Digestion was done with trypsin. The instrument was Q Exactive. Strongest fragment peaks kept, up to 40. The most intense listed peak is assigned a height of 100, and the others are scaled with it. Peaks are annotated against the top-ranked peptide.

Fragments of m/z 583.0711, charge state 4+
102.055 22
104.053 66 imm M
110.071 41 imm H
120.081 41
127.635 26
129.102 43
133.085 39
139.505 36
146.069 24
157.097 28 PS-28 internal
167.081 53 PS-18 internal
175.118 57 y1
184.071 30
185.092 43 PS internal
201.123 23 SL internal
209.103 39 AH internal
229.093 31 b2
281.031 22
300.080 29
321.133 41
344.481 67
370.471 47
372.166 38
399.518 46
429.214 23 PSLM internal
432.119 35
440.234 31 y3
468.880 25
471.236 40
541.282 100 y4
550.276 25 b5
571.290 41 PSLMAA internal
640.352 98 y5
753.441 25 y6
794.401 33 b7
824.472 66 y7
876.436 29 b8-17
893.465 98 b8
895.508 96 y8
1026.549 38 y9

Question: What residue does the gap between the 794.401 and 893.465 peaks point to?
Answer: Gap 99.064: valine (V), residue mass 99.068.

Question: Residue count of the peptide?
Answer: 21 residues long.

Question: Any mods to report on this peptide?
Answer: No modification to report.

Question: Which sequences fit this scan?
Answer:
1) NNIAHMLVLPSLMAAIVTQHR | firm, 99%